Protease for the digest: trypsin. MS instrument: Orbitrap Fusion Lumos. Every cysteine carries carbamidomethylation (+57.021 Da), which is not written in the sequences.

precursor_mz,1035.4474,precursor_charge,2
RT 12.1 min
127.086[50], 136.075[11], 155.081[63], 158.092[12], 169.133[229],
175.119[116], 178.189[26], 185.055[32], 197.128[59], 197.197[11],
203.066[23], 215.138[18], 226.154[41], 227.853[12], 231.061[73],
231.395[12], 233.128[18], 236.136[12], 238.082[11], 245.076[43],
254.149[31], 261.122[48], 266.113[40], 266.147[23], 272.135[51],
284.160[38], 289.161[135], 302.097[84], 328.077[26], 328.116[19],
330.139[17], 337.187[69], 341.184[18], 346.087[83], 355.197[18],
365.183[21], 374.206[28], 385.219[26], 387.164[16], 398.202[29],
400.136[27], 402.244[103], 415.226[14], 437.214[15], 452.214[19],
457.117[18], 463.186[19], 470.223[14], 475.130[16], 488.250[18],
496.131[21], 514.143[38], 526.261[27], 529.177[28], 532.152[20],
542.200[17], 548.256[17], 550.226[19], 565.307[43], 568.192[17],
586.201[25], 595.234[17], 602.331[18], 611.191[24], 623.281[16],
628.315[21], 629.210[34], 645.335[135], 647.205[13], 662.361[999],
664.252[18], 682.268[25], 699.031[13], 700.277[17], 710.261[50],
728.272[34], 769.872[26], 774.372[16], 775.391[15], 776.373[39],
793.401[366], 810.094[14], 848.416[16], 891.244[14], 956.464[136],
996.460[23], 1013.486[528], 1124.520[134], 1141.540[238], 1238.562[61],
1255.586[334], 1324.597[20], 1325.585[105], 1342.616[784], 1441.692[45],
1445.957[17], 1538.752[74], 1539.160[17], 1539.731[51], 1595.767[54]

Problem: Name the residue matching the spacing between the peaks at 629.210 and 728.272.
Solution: The gap equals 99.062 and corresponds to valine (V), which has a residue mass of 99.068.

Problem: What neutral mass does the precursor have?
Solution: Evaluating 2 × (m/z − 1.00728) gives 2068.880 Da.

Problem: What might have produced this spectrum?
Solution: DDDEGPVSNQGYMPYLNR
Chance of being right: 99%
Alternative assignments: -

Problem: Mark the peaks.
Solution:
  175.119 y1 +R
  289.161 y2 +N
  402.244 y3 +L
  565.307 y4 +Y
  662.361 y5 +P
  793.401 y6 +M
  956.464 y7 +Y
  1013.486 y8 +G
  1141.540 y9 +Q
  1255.586 y10 +N
  1342.616 y11 +S
  1441.692 y12 +V
  1538.752 y13 +P
  769.872 y13^2
  1595.767 y14 +G
  231.061 b2 +DD
  346.087 b3 +D
  475.130 b4 +E
  532.152 b5 +G
  629.210 b6 +P
  728.272 b7 +V
  158.092 y1-NH3
  272.135 y2-NH3
  385.219 y3-NH3
  645.335 y5-NH3
  776.373 y6-NH3
  996.460 y8-NH3
  1124.520 y9-NH3
  1238.562 y10-NH3
  1324.597 y11-H2O
  1325.585 y11-NH3
  328.077 b3-H2O
  457.117 b4-H2O
  514.143 b5-H2O
  611.191 b6-H2O
  710.261 b7-H2O
  203.066 a2
  700.277 a7
  127.086 int GP-CO
  155.081 int GP
  169.133 int PV-CO
  197.128 int PV
  233.128 int PY-CO
  245.076 int DE
  254.149 int GPV
  261.122 int PY
  266.147 int PVS-H2O
  284.160 int PVS
  302.097 int DEG
  330.139 int SNQ
  341.184 int GPVS
  374.206 int PYL
  387.164 int SNQG
  398.202 int PVSN
  488.250 int PYLN
  526.261 int PVSNQ
  136.075 immonium Y